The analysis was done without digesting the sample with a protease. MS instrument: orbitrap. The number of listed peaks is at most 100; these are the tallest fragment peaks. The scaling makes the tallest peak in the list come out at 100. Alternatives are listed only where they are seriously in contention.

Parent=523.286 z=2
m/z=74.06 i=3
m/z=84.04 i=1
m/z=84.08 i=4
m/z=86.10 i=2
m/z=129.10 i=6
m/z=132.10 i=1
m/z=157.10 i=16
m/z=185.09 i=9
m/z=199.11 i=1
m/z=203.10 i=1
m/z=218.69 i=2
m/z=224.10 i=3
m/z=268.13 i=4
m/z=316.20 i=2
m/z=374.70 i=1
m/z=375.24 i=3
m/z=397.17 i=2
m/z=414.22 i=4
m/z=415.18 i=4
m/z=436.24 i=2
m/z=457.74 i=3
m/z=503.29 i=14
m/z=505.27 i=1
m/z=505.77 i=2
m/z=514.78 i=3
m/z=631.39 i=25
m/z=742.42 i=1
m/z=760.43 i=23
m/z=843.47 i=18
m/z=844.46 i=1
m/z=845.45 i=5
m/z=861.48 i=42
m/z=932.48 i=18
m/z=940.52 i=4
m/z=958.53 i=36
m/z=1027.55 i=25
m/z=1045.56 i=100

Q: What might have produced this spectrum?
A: SPTEKQRSL
Reliability: 99%

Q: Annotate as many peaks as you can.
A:
imm T 74.06
imm E-H2O 84.04
imm K-NH3 84.08
imm L/I 86.10
y_1 132.10
a_2 157.10
b_2 185.09
int(PT) 199.11
b_3-H2O 268.13
y_5^2+ 316.20
y_3 375.24
b_4-H2O 397.17
b_7^2+ 414.22
b_4 415.18
b_8^2+ 457.74
y_4 503.29
y_5 631.39
y_6-H2O 742.42
y_6 760.43
y_7-H2O 843.47
y_7-NH3 844.46
y_7 861.48
y_8-H2O 940.52
y_8 958.53
precursor 1045.56

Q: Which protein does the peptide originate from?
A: Zinc finger protein 496 (ZNF496, Q96IT1), residues 377 to 385.